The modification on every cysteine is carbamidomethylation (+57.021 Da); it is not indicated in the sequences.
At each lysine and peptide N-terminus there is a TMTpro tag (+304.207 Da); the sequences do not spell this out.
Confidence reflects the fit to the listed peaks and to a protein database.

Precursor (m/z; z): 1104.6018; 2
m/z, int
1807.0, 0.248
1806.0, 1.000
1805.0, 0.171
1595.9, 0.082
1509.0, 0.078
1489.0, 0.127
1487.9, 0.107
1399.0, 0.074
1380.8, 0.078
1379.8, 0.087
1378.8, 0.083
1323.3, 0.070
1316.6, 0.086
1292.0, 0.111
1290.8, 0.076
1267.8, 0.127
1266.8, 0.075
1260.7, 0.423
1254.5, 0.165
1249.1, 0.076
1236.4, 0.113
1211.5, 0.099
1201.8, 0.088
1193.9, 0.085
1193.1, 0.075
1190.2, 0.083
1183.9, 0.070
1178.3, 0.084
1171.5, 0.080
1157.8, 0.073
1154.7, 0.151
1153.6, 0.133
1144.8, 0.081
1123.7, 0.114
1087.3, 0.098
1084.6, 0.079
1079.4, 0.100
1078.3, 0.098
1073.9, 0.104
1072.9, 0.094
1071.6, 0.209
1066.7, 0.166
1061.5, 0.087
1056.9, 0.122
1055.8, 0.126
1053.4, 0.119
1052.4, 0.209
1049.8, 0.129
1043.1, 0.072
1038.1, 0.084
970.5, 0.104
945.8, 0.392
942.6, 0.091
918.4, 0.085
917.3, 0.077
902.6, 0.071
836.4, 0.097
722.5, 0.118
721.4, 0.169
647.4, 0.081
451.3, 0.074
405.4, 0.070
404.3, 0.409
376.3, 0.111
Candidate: VPLSQLLTSEDMTVSQR
Chance of being right: 0.90
PTMs: only the fixed ones
Mass error: +4.4 ppm
Share of listed intensity explained: 24%
Cleavages seen: 7 of 16
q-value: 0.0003
Protein match: Extended synaptotagmin-2 (ESYT2, A0FGR8)
Neutral mass: 2207.189 Da
Residues whose order the peaks leave open: P2-Q5, S9-E10, M12-R17
Peaks accounted for: 721.4 (y6), 836.4 (y7 +D), 1052.4 (y9 +SE), 1153.6 (y10 +T), 1266.8 (y11 +L), 1379.8 (y12 +L), 1805.0 (y16), 404.3 (b1 +V), 942.6 (b6), 1055.8 (b7 +L), 1487.9 (b11), 376.3 (a1), 405.4 (b1 iso1), 1053.4 (y9 iso1), 1380.8 (y12 iso1)

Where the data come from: Organism: Homo sapiens. The sample: strain: Ramos; material: cells. Cleavage enzyme: trypsin. Fragmentation type: CID. Fragment m/z values are accurate only to about 0.5.